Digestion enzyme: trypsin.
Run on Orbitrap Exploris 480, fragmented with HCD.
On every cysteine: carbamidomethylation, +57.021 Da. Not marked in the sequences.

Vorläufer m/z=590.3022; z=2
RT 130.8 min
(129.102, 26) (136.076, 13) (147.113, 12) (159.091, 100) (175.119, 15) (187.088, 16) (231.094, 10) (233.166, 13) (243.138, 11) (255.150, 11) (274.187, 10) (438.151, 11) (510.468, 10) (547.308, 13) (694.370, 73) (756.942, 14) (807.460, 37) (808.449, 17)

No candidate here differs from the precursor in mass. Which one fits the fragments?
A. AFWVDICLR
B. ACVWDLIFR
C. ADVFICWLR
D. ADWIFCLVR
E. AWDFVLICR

Option: D; peptide: ADWIFCLVR. Number of matched b and y ions: 1 for A, 1 for B, 1 for C, 5 for D and 2 for E.

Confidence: 0.99
Matched peaks: 159.09 [imm(W)], 694.37 [y5], 807.46 [y6], 175.12 [y1], 547.31 [y4], 274.19 [y2]